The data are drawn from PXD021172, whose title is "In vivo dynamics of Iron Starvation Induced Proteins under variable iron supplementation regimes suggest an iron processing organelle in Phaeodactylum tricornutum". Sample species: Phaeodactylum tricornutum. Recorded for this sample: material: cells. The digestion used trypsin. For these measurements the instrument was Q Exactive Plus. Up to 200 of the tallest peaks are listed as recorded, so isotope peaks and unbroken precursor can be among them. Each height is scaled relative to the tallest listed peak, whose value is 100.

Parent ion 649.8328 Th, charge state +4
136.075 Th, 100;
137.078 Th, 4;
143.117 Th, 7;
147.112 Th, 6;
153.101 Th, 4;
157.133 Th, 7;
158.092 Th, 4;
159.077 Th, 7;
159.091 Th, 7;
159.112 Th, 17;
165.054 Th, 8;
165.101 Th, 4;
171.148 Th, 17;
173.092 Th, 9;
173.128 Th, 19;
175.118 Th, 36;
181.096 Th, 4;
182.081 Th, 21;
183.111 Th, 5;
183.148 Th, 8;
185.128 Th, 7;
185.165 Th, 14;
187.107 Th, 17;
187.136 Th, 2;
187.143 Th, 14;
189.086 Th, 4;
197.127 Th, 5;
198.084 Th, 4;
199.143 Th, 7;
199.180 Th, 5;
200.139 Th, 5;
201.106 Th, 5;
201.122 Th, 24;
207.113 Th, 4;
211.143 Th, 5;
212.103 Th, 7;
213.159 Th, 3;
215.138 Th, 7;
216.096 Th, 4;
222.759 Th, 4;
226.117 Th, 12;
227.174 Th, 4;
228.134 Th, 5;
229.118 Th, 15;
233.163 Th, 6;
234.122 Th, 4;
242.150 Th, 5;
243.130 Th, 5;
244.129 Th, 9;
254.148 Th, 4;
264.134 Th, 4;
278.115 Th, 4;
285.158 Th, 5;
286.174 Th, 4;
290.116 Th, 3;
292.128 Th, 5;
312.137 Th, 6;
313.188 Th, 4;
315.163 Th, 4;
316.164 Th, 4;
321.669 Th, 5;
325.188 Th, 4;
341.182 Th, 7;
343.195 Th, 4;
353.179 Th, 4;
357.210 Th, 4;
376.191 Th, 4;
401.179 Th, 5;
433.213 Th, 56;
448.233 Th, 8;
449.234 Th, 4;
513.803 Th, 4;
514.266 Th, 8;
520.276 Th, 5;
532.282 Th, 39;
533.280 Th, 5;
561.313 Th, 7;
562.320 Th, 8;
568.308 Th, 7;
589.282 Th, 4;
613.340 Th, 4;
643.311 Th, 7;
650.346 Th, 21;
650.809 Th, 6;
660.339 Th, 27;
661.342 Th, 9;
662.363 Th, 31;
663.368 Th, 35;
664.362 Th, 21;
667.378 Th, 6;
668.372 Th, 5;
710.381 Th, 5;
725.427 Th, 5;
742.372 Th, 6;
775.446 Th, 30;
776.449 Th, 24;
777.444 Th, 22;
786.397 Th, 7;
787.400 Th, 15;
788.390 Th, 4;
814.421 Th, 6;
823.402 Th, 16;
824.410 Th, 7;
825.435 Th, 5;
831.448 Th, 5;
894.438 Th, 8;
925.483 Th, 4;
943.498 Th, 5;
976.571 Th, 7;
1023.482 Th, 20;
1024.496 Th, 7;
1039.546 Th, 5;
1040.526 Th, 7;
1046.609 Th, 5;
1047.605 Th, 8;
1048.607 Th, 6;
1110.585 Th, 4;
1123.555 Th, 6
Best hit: VVNTATVEFPMTALVEAYQVGNSR (confidence 90%)
Modified residues: none
Elemental formula: C114H182N30O37S
Theoretical neutral mass: 2595.3003 Da
Matched intensity: 35%
Bond coverage: 11 of 23
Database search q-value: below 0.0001
Organism: Phaeodactylum tricornutum
Order not shown by the fragments: T4-E8, F9-V15, N22-S23
Fragment matches: 136.075 -> immonium Y, 433.213 -> y4, 532.282 -> y5, 175.118 -> y1, 660.339 -> y6, 1023.482 -> y9, 171.148 -> a2, 823.402 -> y7, 661.342 -> y6 M+1, 514.266 -> y5-H2O, 894.438 -> y8, 643.311 -> y6-NH3, 568.308 -> b6-H2O, 199.143 -> b2, 824.410 -> y7 M+1, 667.378 -> b7-H2O, 814.421 -> b8, 321.669 -> y6-H2O^2, 286.174 -> int TAL, 376.191 -> y3, 137.078 -> immonium Y M+1, 315.163 -> int VNT, 158.092 -> y1-NH3, 313.188 -> b3
Likely also present: DKVTINDIASIITLC(cam)LR (3+), giving 244.129 -> b2, 343.195 -> b3, 448.233 -> y3, 561.313 -> y4, 662.363 -> y5, 775.446 -> y6, 786.397 -> b7